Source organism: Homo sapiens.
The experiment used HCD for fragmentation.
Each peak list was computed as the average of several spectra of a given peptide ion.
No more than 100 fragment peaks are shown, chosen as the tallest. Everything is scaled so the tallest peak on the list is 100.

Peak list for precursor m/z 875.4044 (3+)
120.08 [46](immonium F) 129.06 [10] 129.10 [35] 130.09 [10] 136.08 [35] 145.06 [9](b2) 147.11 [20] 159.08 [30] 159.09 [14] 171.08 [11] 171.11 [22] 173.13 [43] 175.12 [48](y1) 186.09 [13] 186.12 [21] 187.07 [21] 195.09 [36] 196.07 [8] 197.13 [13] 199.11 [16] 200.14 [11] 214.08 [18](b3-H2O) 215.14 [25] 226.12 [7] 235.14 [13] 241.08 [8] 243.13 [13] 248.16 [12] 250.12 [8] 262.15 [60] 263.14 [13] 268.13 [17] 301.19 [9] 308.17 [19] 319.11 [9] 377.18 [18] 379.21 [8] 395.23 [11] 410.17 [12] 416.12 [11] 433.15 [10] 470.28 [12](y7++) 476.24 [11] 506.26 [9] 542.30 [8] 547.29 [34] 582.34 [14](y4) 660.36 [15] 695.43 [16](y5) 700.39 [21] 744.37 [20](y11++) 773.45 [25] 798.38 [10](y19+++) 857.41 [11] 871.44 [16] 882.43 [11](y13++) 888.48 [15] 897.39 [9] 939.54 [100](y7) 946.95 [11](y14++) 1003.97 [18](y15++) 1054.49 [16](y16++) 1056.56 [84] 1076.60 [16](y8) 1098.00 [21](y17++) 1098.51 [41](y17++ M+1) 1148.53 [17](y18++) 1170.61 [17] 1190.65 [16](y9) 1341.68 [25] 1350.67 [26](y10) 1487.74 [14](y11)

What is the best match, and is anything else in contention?
GSSPTSTNEEFHC[Carbamidomethyl]NHPFLFFIR
Match probability: 0.99